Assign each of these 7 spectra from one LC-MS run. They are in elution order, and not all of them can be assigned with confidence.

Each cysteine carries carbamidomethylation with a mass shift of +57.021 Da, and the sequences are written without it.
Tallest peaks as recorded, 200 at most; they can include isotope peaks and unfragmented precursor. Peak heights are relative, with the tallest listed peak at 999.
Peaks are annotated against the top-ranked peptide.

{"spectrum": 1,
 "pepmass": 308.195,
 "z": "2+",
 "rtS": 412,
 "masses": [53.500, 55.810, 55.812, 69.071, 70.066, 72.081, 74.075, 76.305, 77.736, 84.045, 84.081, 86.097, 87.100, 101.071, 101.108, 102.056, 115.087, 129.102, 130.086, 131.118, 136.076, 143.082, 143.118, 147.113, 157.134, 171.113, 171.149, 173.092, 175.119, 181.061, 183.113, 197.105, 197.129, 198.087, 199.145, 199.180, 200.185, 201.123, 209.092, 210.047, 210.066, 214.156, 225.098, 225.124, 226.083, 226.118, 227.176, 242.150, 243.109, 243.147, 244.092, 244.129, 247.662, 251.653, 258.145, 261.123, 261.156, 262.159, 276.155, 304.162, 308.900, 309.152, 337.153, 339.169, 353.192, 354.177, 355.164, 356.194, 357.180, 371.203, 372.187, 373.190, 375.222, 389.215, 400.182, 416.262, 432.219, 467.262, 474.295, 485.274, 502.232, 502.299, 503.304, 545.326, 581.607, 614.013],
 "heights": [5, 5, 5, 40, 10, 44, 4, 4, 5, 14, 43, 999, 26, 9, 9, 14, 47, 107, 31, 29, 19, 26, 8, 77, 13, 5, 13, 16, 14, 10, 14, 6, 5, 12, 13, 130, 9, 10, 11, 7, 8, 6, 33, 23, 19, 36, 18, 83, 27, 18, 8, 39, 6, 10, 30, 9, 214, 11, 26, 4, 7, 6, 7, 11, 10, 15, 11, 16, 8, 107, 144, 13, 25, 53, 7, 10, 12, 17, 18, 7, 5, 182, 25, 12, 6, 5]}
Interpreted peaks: -
First choice: no reliable match

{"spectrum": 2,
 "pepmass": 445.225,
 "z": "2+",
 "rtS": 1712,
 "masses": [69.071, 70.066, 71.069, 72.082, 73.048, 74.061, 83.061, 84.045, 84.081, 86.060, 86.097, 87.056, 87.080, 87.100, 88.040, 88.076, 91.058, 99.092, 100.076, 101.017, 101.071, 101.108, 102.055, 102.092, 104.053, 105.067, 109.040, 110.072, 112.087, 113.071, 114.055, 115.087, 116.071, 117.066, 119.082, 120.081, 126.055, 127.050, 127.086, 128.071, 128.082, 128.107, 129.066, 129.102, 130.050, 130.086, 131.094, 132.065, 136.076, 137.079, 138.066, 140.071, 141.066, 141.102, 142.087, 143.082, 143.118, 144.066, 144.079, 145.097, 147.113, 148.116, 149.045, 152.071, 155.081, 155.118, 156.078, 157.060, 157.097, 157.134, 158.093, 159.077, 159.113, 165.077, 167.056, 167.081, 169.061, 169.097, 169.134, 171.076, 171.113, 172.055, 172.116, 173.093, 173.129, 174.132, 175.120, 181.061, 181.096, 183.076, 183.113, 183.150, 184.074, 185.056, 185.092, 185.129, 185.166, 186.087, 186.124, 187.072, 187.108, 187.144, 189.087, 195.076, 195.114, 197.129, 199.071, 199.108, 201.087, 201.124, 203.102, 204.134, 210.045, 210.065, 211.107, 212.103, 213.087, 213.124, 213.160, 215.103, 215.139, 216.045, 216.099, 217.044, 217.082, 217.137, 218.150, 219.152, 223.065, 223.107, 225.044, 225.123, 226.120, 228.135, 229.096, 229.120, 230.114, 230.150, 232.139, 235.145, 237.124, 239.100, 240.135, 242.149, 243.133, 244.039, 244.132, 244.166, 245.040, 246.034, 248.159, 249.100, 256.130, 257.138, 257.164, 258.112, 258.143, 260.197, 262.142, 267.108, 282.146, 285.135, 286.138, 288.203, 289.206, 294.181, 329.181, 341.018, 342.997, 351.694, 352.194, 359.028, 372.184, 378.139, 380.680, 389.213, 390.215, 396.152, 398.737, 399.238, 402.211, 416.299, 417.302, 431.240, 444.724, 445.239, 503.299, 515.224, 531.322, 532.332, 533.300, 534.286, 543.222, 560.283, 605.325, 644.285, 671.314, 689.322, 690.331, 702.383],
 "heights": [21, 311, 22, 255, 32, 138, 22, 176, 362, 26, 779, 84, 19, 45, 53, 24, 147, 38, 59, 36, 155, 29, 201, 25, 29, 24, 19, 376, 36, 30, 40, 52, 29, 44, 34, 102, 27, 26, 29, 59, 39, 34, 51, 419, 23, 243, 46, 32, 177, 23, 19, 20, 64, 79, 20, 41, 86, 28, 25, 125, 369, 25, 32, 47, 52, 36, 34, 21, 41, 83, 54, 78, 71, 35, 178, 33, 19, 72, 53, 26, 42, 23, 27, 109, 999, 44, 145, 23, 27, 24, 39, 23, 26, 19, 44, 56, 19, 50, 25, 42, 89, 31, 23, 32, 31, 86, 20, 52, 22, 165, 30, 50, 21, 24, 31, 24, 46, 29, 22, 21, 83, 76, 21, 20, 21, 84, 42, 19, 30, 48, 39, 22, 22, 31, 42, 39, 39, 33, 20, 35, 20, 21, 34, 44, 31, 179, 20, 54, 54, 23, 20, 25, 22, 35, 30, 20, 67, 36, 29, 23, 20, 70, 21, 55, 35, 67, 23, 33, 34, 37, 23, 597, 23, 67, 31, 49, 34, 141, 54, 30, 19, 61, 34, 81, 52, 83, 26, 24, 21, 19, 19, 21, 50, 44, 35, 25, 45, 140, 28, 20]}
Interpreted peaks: 147.113 (y(1)), 294.181 (y(2)), 431.240 (y(3)), 560.283 (y(4)), 689.322 (y(5)), 201.124 (b(2)), 129.102 (y(1)-H2O), 130.086 (y(1)-NH3), 671.314 (y(5)-H2O), 183.113 (b(2)-H2O), 173.129 (a(2)), 378.139 (int(EEH-H2O)), 396.152 (int(EEH)), 543.222 (int(EEHF)), 84.045 (imm E-H2O), 84.081 (imm K-NH3), 86.097 (imm L/I), 101.108 (imm K), 102.055 (imm E), 110.072 (imm H), 120.081 (imm F), 87.100 (imm L/I isotope), 148.116 (y(1) isotope), 174.132 (a(2) isotope), 690.331 (y(5) isotope)
First choice: SIEEHFK, leaning

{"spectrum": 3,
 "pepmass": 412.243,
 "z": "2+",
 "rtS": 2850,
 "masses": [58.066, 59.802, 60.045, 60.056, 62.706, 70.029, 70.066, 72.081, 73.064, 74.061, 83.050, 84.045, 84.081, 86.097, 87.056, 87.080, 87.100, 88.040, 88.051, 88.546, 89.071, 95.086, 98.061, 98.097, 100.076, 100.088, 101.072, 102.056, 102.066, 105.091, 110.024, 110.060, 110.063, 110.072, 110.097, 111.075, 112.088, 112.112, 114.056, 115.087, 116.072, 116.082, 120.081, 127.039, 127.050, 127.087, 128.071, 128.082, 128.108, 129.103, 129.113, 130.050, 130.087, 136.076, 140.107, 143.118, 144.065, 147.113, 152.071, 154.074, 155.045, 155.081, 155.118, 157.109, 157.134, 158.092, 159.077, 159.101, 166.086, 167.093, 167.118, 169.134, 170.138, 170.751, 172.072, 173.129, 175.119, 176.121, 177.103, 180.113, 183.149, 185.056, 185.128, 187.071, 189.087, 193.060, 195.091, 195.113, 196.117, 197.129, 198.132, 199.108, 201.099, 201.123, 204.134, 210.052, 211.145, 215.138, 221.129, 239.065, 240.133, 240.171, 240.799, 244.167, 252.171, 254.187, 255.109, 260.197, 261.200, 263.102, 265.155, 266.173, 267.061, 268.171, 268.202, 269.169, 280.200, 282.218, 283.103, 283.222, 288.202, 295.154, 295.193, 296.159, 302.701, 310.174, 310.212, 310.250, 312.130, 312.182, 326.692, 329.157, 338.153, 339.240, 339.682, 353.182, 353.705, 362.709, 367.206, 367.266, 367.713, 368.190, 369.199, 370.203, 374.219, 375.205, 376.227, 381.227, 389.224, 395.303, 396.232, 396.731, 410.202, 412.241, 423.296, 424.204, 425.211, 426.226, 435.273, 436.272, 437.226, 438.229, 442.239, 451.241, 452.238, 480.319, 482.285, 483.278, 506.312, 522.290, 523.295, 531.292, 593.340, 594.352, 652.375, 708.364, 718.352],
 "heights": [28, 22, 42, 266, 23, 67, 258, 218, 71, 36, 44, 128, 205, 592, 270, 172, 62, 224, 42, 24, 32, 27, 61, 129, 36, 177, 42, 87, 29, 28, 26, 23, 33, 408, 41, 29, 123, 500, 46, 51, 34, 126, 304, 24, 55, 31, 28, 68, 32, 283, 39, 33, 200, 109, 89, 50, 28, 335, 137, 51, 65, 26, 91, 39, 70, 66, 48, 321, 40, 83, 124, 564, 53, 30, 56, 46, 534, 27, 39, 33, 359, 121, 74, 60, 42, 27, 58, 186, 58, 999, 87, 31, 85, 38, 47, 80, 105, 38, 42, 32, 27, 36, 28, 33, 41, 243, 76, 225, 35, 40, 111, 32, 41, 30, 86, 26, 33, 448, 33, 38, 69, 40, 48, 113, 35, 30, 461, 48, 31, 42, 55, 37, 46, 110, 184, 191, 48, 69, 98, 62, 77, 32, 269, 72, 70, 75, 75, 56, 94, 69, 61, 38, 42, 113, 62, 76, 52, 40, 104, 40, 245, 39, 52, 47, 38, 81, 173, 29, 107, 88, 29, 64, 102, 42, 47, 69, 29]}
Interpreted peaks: -
First choice: no reliable match

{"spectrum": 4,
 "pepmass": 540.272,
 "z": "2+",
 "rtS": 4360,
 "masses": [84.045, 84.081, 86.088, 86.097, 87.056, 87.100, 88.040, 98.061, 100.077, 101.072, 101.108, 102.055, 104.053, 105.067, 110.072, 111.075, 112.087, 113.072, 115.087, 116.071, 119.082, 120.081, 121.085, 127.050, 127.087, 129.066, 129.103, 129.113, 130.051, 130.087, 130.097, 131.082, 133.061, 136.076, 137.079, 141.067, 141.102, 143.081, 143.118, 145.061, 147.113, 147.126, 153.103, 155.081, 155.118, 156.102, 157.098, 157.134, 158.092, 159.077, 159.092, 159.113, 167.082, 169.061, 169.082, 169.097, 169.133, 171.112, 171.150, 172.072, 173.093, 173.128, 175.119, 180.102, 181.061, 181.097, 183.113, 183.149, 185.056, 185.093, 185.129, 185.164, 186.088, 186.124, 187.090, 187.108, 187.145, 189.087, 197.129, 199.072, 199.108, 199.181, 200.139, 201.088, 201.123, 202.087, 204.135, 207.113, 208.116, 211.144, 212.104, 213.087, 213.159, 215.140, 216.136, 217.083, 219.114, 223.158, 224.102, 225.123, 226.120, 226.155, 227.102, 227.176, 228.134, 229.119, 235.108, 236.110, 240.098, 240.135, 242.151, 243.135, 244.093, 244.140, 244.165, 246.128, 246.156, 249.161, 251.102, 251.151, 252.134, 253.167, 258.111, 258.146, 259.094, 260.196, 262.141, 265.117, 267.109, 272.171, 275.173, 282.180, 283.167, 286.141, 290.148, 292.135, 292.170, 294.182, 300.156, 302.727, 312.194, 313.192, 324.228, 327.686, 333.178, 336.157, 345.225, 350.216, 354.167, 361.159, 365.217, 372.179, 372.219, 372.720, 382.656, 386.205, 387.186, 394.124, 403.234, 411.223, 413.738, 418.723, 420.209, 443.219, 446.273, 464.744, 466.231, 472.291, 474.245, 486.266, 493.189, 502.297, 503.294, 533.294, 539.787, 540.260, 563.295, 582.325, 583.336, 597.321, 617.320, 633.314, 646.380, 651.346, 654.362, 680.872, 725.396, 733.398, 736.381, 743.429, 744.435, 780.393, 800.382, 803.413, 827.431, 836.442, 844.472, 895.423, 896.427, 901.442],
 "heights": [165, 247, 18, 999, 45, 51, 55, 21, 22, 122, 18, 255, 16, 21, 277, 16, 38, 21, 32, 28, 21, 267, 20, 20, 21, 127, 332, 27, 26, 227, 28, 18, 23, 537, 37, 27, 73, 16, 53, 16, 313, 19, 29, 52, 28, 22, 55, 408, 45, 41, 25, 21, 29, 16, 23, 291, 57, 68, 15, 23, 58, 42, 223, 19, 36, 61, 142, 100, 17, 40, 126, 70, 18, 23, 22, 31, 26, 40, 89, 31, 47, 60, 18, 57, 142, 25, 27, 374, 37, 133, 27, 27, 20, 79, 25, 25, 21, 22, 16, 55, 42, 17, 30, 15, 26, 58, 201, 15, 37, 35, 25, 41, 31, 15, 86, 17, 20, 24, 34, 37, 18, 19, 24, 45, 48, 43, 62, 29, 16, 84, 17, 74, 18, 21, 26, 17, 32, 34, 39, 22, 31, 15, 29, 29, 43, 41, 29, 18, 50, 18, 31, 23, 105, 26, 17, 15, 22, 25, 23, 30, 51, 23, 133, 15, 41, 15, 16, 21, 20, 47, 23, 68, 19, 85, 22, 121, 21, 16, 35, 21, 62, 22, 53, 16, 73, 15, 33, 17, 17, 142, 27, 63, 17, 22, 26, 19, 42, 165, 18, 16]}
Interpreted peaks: 175.119 (y(1)), 403.234 (y(3)), 502.297 (y(4)), 617.320 (y(5)), 780.393 (y(6)), 895.423 (y(7)), 185.129 (b(2)), 300.156 (b(3)), 158.092 (y(1)-NH3), 386.205 (y(3)-NH3), 243.135 (y(4)-NH3++), 157.134 (a(2)), 394.124 (int(DYD)), 84.045 (imm E-H2O), 86.097 (imm L/I), 88.040 (imm D), 102.055 (imm E), 112.087 (imm R-NH3), 129.113 (imm R), 136.076 (imm Y), 87.100 (imm L/I isotope), 137.079 (imm Y isotope), 896.427 (y(7) isotope)
First choice: AIDYDVVER, tentative

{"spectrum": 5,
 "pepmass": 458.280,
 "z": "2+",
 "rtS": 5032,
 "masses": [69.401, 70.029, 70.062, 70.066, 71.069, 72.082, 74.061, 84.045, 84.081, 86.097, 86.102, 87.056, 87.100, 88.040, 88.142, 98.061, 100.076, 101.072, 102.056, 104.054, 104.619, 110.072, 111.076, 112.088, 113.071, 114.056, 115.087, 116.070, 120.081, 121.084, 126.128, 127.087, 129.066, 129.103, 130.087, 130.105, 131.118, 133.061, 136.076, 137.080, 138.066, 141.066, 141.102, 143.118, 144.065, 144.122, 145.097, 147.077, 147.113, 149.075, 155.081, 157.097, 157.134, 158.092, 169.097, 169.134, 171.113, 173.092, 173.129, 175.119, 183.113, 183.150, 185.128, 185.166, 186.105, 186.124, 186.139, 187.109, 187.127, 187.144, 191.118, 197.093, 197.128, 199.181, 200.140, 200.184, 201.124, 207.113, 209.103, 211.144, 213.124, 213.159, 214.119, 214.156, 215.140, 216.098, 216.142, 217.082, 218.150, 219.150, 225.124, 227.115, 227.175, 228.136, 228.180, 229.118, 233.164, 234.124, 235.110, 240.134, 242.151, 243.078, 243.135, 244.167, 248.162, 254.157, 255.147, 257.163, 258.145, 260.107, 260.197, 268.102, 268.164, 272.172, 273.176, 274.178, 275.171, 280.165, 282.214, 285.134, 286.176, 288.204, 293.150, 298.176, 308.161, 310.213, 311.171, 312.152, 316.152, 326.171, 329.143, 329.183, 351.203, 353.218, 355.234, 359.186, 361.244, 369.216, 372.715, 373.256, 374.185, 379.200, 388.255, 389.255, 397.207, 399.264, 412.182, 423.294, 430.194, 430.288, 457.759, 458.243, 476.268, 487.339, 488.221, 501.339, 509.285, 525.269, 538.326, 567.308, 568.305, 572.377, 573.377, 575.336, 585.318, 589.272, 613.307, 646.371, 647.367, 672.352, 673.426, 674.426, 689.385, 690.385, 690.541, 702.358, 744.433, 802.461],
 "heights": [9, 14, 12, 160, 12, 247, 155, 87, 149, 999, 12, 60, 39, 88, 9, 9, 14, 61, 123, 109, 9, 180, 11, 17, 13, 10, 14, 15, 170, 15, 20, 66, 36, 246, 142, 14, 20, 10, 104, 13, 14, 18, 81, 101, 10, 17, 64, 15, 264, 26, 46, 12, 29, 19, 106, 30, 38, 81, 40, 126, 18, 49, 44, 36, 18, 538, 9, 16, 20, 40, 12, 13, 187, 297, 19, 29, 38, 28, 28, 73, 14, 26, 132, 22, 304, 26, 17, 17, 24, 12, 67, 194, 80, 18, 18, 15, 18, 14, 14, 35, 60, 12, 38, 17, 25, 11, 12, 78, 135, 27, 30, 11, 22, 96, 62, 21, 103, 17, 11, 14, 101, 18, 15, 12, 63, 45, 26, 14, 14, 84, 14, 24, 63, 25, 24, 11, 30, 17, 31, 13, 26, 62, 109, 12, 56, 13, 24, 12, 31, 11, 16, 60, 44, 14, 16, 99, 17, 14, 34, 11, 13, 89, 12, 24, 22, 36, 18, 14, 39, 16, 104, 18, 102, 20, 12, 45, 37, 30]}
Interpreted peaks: 147.113 (y(1)), 260.197 (y(2)), 361.244 (y(3)), 476.268 (y(4)), 575.336 (y(5)), 689.385 (y(6)), 802.461 (y(7)), 227.175 (b(2)), 129.103 (y(1)-H2O), 130.087 (y(1)-NH3), 672.352 (y(6)-NH3), 199.181 (a(2)), 316.152 (int(VDT)), 329.143 (int(NVD)), 430.194 (int(NVDT)), 72.082 (imm V), 74.061 (imm T), 84.081 (imm K-NH3), 86.097 (imm L/I), 87.056 (imm N), 88.040 (imm D), 87.100 (imm L/I isotope), 130.105 (y(1)-H2O isotope), 200.184 (a(2) isotope), 228.180 (b(2) isotope), 690.385 (y(6) isotope)
First choice: LLNVDTLK, fairly confident
Looks chimeric with: ELTALLQK/2 at m/z 458.28, with 243.135 (b(2)), 275.171 (y(2)), 388.255 (y(3)), 501.339 (y(4)), 572.377 (y(5)), 673.426 (y(6))

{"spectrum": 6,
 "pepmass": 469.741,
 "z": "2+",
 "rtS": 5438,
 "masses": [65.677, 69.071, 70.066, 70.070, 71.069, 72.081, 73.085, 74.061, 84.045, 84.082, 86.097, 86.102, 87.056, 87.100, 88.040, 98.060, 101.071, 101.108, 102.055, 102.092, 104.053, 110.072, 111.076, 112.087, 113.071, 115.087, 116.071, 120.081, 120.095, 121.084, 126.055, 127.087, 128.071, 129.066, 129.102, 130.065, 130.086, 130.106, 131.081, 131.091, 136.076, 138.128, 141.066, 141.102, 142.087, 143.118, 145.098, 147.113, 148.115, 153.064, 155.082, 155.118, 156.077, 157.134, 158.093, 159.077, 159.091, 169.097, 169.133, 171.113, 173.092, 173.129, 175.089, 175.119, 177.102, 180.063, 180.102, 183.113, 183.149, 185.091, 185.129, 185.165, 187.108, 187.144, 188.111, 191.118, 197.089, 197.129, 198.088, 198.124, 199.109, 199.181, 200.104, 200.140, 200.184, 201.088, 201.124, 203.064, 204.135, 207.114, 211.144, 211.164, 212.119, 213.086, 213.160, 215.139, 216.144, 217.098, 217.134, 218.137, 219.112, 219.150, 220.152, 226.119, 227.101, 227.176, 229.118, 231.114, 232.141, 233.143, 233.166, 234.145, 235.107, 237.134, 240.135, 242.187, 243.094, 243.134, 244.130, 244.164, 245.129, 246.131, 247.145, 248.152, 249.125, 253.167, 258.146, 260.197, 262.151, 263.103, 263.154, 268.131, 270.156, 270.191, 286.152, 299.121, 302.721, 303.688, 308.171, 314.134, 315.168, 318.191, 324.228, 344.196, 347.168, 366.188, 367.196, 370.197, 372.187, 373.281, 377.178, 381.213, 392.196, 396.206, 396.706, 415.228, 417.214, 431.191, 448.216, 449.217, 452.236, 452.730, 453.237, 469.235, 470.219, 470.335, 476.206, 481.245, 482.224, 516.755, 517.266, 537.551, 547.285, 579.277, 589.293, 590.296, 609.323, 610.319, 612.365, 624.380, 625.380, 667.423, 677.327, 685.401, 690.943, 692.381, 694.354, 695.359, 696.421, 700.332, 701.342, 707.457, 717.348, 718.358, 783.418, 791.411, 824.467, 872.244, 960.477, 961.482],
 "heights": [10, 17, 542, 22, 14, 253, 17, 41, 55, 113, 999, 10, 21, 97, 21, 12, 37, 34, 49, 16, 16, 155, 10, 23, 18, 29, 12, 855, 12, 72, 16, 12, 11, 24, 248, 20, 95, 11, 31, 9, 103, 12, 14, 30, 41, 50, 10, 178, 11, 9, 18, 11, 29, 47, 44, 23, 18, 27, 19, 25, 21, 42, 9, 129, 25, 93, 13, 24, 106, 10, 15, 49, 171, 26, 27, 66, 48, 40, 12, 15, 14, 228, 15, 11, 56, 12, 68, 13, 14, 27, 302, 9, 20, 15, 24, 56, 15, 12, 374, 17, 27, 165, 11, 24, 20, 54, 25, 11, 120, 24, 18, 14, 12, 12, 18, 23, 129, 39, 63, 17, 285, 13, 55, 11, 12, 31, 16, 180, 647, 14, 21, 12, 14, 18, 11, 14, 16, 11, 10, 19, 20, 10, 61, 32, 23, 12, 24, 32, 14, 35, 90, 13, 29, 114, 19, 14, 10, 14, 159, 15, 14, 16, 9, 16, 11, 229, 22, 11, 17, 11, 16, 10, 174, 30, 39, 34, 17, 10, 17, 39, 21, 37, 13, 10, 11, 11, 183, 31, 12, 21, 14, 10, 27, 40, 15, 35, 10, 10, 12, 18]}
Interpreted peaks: 175.119 (y(1)), 262.151 (y(2)), 547.285 (y(5)), 694.354 (y(6)), 791.411 (y(7)), 396.206 (y(7)++), 245.129 (b(2)), 392.196 (b(3)), 677.327 (b(6)), 158.093 (y(1)-NH3), 217.134 (a(2)), 173.129 (int(LS-CO)), 183.113 (int(LS-H2O)), 201.124 (int(LS)), 229.118 (int(DL)), 70.066 (imm P), 86.097 (imm L/I), 88.040 (imm D), 112.087 (imm R-NH3), 120.081 (imm F), 71.069 (imm P isotope), 87.100 (imm L/I isotope), 121.084 (imm F isotope), 218.137 (a(2) isotope), 246.131 (b(2) isotope), 263.154 (y(2) isotope), 396.706 (y(7)++ isotope), 695.359 (y(6) isotope)
First choice: FPFGDLSR, tentative

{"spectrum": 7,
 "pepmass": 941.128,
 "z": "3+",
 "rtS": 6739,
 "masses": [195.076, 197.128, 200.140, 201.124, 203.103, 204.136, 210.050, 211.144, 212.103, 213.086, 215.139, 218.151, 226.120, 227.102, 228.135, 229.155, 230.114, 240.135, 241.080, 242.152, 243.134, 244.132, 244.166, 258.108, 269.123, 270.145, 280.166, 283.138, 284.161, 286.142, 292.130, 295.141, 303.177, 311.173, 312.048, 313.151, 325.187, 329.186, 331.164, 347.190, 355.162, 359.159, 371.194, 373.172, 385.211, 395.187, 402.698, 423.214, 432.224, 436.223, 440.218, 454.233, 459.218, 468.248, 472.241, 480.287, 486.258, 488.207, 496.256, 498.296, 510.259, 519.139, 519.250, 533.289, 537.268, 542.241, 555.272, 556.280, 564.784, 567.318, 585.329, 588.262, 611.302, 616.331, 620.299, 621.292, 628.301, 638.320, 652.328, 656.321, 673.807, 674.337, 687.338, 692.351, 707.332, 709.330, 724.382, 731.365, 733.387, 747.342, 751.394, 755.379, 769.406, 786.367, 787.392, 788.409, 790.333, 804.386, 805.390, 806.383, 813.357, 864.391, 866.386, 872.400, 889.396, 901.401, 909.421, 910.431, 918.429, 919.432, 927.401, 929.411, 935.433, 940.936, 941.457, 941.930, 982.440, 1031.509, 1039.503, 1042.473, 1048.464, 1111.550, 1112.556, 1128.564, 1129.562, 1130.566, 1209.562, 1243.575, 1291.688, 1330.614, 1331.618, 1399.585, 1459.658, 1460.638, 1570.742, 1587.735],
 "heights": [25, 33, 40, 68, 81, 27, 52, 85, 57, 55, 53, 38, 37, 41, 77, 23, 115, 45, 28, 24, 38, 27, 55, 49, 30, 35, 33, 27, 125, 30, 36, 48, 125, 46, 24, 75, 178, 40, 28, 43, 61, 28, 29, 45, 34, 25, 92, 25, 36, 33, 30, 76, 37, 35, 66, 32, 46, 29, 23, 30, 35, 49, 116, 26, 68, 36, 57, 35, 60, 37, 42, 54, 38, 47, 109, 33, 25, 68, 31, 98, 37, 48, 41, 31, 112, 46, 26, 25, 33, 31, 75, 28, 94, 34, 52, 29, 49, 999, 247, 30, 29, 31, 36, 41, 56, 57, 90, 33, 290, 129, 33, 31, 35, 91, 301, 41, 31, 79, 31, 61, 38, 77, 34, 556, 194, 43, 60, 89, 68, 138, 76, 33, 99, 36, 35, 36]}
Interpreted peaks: 303.177 (y(2)), 432.224 (y(3)), 519.250 (y(4)), 620.299 (y(5)), 707.332 (y(6)), 804.386 (y(7)), 402.698 (y(7)++), 918.429 (y(8)), 1031.509 (y(9)), 1128.564 (y(10)), 564.784 (y(10)++), 1243.575 (y(11)), 1330.614 (y(12)), 1459.658 (y(13)), 1587.735 (y(14)), 203.103 (b(2)), 692.351 (b(7)), 786.367 (y(7)-H2O), 901.401 (y(8)-NH3), 1111.550 (y(10)-NH3), 284.161 (b(3)-H2O), 371.194 (b(4)-H2O), 472.241 (b(5)-H2O), 674.337 (b(7)-H2O), 197.128 (int(TI-H2O)), 200.140 (int(LN-CO)), 201.124 (int(TV)), 211.144 (int(PL)), 212.103 (int(NP)), 213.086 (int(DP)), 215.139 (int(TI)), 228.135 (int(LN)), 230.114 (int(TQ)), 258.108 (int(QE)), 286.142 (int(PST)), 313.151 (int(TTQ-H2O)), 325.187 (int(PLN)), 331.164 (int(TTQ)), 373.172 (int(PSTS)), 805.390 (y(7) isotope), 919.432 (y(8) isotope), 1112.556 (y(10)-NH3 isotope), 1129.562 (y(10) isotope), 1130.566 (y(10) 2nd isotope), 1331.618 (y(12) isotope)
First choice: TTVSTTTIVGATTQESDPLNPSTSEQR, confident

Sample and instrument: The study covers Caenorhabditis elegans and Homo sapiens. Peptides were generated by digestion with trypsin. Run on Q Exactive HF, fragmented with HCD.